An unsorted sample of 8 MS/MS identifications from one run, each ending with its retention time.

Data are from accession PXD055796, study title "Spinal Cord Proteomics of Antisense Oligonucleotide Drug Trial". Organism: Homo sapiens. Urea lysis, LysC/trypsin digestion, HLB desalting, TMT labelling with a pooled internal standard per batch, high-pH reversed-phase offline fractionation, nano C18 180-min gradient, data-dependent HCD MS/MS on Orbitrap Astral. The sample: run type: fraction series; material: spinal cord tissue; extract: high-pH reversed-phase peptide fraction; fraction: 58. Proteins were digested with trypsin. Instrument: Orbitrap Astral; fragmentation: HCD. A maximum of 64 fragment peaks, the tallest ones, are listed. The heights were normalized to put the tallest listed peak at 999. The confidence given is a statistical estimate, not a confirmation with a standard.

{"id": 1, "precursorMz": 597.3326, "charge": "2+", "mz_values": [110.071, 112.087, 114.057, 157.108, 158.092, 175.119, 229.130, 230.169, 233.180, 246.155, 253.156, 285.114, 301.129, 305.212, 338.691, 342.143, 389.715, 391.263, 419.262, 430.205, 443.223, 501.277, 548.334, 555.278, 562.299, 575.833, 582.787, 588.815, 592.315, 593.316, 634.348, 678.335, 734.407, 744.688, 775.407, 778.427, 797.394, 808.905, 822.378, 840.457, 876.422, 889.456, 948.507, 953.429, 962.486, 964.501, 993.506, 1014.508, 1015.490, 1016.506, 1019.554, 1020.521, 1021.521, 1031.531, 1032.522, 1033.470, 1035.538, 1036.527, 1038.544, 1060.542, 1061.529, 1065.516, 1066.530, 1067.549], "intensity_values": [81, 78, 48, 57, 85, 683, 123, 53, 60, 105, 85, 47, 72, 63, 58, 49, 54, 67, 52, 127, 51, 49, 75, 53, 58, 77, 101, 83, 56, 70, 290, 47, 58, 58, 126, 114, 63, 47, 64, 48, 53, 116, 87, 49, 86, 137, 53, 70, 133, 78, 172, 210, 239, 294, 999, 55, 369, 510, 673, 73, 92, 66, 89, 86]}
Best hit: (tmtpro)-NSQLNSAR
Match probability: 98%
Ion assignments: y1 175.119 | b3 634.348 | b7 1019.554 | y4-NH3 430.205 | y7 775.407 | y2-NH3 229.130 | y2 246.155 | b6 948.507 | y1-NH3 158.092 | p-NH3++ 588.815 | R-NH3 immonium 112.087 | a1 391.263 | whole tag 305.212 | y1-H2O 157.108 | b1 419.262 | internal SQLN 443.223
tR = 1.5 min

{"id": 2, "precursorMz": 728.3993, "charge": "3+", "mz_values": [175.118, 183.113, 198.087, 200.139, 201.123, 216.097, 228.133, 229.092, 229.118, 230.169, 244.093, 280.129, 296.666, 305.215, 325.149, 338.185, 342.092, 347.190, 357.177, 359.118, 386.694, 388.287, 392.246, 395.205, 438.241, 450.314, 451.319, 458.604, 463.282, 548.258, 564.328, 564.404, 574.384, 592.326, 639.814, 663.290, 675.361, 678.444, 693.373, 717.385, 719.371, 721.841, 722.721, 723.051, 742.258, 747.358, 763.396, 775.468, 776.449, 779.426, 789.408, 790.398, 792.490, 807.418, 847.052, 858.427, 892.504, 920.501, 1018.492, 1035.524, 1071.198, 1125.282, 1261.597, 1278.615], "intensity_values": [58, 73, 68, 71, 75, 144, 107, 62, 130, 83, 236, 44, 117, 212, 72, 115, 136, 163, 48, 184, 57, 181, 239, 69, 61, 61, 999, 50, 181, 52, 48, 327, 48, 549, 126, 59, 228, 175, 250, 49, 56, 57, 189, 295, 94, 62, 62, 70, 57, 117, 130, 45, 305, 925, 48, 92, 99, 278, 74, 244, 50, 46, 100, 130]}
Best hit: (tmtpro)-SAETNIDQDINNLK(tmtpro)
Match probability: 99%
Ion assignments: y1 451.319 | b5 807.418 | b3 592.326 | y2 564.404 | y4 792.490 | p-NH3+++ isotope 723.051 | b6 920.501 | b4 693.373 | b7 1035.524 | b1 392.246 | internal DQ 244.093 | b4-H2O 675.361 | whole tag 305.215 | p-NH3+++ 722.721 | internal DQD 359.118 | b2 463.282 | y3 678.444 | internal TN 216.097 | b5-H2O 789.408 | b9 1278.615 | internal ID 229.118 | a5 779.426 | internal NI 228.133 | b9-NH3 1261.597 | a6 892.504 | internal ID-CO 201.123 | b7-NH3 1018.492 | internal NI-CO 200.139 | y4-NH3 775.468 | internal TN-H2O 198.087 | internal NN 229.092 | a3 564.328 | internal IDQ 357.177 | b5-NH3 790.398
tR = 7.6 min

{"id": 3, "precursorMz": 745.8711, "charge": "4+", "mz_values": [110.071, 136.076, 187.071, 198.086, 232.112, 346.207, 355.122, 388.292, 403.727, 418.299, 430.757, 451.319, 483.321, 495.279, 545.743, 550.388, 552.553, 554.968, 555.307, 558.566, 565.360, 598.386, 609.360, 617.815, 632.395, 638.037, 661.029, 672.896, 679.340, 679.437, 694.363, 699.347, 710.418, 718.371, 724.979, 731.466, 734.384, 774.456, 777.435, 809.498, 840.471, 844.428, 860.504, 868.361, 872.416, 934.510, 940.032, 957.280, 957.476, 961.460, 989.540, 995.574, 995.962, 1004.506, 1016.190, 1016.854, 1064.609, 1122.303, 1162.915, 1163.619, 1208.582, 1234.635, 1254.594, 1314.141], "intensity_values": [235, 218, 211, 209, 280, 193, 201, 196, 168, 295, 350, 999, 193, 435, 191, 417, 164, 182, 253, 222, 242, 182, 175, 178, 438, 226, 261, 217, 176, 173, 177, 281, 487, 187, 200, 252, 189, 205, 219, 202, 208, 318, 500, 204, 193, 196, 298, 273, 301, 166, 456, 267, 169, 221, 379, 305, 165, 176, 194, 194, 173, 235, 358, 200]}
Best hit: (tmtpro)-LVDVEEMNYMAAEGEGEVC(cam)VK(tmtpro)
Match probability: 99%
Ion assignments: y1 451.319 | b5 860.504 | y3 710.418 | b6 989.540 | b3 632.395 | y2 550.388 | b1 418.299 | b4 731.466 | b8 1234.635 | Y immonium 136.076 | y4 809.498 | y8-H2O 1163.619
tR = 13.1 min

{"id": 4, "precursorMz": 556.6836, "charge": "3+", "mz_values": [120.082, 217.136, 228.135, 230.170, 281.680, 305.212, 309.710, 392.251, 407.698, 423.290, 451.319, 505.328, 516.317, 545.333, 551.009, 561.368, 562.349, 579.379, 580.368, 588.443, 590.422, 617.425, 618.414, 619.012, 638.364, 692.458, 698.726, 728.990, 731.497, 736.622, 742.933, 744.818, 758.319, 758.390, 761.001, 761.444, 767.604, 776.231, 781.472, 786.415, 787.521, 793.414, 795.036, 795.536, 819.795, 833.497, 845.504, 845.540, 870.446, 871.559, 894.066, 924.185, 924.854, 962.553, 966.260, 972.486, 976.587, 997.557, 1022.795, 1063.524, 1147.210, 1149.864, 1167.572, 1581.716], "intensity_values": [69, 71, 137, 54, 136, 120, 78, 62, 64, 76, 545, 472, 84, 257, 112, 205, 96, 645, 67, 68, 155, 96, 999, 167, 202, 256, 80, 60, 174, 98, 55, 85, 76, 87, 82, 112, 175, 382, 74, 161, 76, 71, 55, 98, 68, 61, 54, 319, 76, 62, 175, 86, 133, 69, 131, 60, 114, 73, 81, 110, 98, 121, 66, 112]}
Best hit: (tmtpro)-SLLLNMLQK(tmtpro)
Match probability: 99%
Ion assignments: b3 618.414 | y2 579.379 | y1 451.319 | b2 505.328 | b5 845.540 | y3 692.458 | y2-H2O 561.368 | b4 731.497 | a3 590.422 | internal LN 228.135 | y2-NH3++ 281.680 | whole tag 305.212 | b6 976.587 | p-NH3+++ 551.009 | y2-NH3 562.349 | b1 392.251
tR = 13.3 min

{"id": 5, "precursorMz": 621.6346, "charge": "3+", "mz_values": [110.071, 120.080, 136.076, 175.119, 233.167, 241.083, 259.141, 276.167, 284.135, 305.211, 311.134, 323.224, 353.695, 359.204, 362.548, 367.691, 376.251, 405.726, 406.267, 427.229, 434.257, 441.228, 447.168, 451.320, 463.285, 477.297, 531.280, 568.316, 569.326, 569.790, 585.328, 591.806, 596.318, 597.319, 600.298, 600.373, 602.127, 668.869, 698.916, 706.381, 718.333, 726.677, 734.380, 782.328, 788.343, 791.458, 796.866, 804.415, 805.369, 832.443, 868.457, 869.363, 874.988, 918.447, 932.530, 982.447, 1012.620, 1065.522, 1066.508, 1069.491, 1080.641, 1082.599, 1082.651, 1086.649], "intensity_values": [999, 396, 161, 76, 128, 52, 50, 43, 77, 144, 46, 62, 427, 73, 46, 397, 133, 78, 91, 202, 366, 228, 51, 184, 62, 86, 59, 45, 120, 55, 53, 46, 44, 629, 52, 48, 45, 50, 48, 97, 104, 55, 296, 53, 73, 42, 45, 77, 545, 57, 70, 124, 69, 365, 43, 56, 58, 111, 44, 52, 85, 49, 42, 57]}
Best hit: (tmtpro)-EYHFISTEEM(ox)TR
Match probability: 99%
Ion assignments: H immonium 110.071 | b2 597.319 | y7-CH4SO 805.369 | b3++ 367.691 | F immonium 120.080 | b1 434.257 | y8-CH4SO 918.447 | b3 734.380 | b4++ 441.228 | Y immonium 136.076 | whole tag 305.211 | y7 869.363 | a2 569.326 | y9-CH4SO 1065.522 | y6-CH4SO 718.333 | a3 706.381 | a1 406.267 | y1 175.119 | y3-CH4SO 359.204 | y8 982.447 | y6 782.328 | p-CH4SO+++ 600.298 | internal STEE 447.168 | y2-NH3 259.141 | b7++ 591.806 | y2 276.167
tR = 2.9 min

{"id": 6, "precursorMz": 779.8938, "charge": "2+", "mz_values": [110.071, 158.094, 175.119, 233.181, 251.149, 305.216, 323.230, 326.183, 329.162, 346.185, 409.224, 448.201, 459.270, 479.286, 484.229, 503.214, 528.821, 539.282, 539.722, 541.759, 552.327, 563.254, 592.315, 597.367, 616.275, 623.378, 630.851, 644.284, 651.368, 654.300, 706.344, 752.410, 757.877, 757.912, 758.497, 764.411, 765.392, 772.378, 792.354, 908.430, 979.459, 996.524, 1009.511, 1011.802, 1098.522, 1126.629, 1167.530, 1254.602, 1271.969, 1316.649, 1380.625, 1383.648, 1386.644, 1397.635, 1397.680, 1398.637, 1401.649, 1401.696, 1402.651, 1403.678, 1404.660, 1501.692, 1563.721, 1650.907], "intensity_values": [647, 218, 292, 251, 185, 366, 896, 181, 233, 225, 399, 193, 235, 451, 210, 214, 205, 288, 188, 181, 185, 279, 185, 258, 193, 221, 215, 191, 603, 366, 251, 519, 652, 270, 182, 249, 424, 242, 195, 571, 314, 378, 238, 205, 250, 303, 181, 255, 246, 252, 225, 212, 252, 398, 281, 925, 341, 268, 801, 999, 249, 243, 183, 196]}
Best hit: (tmtpro)-SSTATTSC(cam)INGR
Match probability: 99%
Ion assignments: b4 651.368 | y8 908.430 | b5 752.410 | b2 479.286 | whole tag 305.216 | y9 979.459 | y1 175.119 | y6 706.344 | y4 459.270 | y3-NH3 329.162 | y3 346.185 | y1-NH3 158.094 | a3 552.327 | y11 1167.530
tR = 1.6 min

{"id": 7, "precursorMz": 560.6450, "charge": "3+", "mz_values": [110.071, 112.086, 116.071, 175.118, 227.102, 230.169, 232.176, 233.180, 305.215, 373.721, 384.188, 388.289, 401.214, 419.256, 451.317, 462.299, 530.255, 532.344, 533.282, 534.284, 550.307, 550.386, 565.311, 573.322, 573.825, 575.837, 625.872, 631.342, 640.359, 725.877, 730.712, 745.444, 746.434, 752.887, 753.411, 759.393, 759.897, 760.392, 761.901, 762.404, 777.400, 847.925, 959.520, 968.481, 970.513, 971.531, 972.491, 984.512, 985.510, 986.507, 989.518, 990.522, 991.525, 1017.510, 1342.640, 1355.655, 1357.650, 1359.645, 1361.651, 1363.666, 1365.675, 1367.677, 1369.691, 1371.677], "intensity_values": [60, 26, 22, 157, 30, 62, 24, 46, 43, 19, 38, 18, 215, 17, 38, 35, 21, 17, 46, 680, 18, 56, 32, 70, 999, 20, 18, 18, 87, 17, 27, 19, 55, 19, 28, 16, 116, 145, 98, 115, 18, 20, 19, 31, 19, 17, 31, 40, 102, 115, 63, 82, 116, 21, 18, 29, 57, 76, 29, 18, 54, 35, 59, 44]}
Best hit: (tmtpro)-GGDPSK(tmtpro)EPER
Match probability: 99%
Ion assignments: y7++ 573.825 | b3 534.284 | y3 401.214 | y1 175.118 | b7++ 640.359 | internal PSK(tmtpro)E 746.434 | whole tag 305.215 | y3-NH3 384.188 | y7-NH3++ 565.311 | internal EP 227.102 | b9++ 753.411 | R-NH3 immonium 112.086 | y4 530.255 | b6++ 575.837 | b4 631.342 | b2 419.256
tR = 1.5 min

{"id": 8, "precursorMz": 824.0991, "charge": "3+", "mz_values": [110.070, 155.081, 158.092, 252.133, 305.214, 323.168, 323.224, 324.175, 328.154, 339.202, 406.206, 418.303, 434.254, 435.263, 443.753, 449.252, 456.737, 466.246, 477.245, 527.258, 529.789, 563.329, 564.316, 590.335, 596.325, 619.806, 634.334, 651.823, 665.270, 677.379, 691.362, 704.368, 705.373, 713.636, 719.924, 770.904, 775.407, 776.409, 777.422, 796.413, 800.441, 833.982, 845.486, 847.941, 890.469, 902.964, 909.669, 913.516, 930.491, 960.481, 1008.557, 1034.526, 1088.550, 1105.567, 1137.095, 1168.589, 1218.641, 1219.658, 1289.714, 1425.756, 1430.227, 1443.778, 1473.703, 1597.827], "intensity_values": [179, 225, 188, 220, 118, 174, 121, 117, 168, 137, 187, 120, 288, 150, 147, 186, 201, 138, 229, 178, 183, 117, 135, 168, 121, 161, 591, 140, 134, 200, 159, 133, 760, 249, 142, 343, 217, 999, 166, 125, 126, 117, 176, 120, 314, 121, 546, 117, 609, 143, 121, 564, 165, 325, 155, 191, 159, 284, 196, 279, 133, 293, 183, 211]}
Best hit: (tmtpro)-EAEAAPGPPGALAGSPTELQFR
Match probability: 99%
Ion assignments: b5 776.409 | b4 705.373 | b7 930.491 | b3 634.334 | y9 1034.526 | y15++ 770.904 | y10 1105.567 | y7 890.469 | b1 434.254 | y14-H2O 1425.756 | internal PGPPGA 477.245 | internal PG 155.081 | internal PGP 252.133 | y6-H2O 775.407 | y16 1597.827 | a4 677.379 | y1-NH3 158.092 | internal PGPPG 406.206 | internal APGP 323.168 | y10-NH3 1088.550 | y11 1218.641 | y8-NH3 960.481 | internal PGAL 339.202 | y17++ 847.941 | whole tag 305.214 | y4 563.329
tR = 9.1 min